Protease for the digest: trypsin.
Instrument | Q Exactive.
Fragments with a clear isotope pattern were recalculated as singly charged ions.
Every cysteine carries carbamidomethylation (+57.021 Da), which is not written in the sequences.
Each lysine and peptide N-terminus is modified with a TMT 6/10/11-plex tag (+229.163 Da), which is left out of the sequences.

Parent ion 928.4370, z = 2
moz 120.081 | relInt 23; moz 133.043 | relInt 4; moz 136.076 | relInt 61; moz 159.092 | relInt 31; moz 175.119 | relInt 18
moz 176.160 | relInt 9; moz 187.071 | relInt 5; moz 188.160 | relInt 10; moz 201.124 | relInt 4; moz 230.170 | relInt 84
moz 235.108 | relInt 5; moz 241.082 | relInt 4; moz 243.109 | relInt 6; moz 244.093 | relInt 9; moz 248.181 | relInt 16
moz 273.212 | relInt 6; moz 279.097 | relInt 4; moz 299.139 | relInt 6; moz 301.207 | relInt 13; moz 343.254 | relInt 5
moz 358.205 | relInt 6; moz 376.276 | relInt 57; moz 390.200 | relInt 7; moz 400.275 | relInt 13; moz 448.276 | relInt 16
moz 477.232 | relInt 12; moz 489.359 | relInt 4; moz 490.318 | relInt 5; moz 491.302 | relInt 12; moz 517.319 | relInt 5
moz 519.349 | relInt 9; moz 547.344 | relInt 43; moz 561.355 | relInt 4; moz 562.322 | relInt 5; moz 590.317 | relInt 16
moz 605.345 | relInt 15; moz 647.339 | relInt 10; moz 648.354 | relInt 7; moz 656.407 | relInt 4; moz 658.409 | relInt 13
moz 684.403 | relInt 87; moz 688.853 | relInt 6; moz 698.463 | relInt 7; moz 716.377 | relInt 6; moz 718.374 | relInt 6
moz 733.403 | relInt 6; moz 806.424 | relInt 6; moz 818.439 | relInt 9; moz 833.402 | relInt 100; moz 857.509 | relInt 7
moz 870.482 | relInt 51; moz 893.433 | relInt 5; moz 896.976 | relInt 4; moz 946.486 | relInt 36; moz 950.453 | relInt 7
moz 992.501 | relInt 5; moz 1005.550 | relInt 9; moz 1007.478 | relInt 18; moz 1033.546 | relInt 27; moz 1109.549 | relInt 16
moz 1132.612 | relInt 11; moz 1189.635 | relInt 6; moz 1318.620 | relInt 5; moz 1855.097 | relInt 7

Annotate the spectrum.
301.207 (b1); 448.276 (b2); 547.344 (b3); 684.403 (b4); 870.482 (b5); 1033.546 (b6); 1132.612 (b7); 1189.635 (b8); 187.071 (y2-H2O); 273.212 (a1); 519.349 (a3); 656.407 (a4); 1005.550 (a6); 244.093 (internal GEG); 120.081 (immonium F); 136.076 (immonium Y); 159.092 (immonium W); 230.170 (intact tag)

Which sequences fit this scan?
1. AFVHWYVGEGM(+15.99)EEG - probable, 90%

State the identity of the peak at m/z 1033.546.
The signal at m/z 1033.546 is annotated b6: the first 6 residues (AFVHWY), charge 1+.